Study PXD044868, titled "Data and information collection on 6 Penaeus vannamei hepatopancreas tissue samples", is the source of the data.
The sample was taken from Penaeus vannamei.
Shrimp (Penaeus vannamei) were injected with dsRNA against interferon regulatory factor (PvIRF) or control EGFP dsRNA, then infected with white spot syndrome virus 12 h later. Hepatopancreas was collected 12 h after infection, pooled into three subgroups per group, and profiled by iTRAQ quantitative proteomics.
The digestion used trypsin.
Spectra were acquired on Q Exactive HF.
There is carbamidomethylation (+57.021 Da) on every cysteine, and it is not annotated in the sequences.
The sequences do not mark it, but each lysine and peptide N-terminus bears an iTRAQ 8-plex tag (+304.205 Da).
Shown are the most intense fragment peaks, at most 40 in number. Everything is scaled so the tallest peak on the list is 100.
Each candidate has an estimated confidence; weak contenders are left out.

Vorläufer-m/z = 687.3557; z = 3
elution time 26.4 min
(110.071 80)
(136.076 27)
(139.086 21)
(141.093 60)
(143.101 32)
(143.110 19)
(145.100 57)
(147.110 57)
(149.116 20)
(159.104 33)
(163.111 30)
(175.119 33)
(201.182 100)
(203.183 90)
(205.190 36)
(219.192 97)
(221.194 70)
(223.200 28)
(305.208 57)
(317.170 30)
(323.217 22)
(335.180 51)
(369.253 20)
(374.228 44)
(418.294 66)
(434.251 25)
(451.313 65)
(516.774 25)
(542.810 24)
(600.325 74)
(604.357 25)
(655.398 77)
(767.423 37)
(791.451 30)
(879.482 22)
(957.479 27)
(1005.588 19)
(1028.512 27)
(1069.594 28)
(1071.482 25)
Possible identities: {"EIGYHQASENNPAIGR": "90%"}
PTMs: only the fixed ones
Formula: C81[13C]7H138N27[15N]O29
Calculated mass: 2059.0390 Da
Mass error: +3.1 ppm
Matched intensity: 18%
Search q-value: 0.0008
Protein: Gamma-soluble NSF attachment protein (C7M84_001566, A0A423TTD7)
Taxon: Penaeus vannamei
Measured neutral mass: 2059.045 Da
Ion assignments: 110.071: H immonium, 136.076: Y immonium, 175.119: y1, 434.251: b1, 516.774: b6 2+, 604.357: b3, 767.423: b4, 957.479: y9, 1028.512: y10